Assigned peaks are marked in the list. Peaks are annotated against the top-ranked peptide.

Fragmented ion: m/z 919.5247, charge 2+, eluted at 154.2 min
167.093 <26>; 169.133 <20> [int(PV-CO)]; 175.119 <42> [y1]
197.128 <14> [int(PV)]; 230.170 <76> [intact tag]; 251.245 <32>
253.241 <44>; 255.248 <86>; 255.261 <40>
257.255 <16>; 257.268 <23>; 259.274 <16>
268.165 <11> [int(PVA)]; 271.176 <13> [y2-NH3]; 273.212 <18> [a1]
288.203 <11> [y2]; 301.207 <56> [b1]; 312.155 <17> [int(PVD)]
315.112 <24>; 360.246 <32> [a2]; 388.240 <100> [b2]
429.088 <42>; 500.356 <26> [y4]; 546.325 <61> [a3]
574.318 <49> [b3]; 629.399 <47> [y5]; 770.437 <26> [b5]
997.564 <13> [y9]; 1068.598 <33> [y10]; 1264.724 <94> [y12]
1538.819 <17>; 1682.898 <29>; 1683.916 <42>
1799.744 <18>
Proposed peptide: (tmt)-ASWPVAGPVDEVLIR
P(correct): 99%
Mass error: +2.6 ppm; Intensity explained: 63%; Bonds covered: 9 of 14; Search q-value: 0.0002; Stretches of unproven order: P4-V5, G7-D10, V12-L13

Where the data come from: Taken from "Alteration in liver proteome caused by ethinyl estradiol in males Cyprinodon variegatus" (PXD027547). The sample was obtained from Cyprinodon variegatus. Sample details: run type: fraction series; material: liver; sex: male; TMT mix: 5 ethinyl estradiol 100 ng/L pools and 5 solvent control (DMSO) pools; time: 7 days exposure. Cleaved with trypsin. Data were collected on LTQ Orbitrap Elite.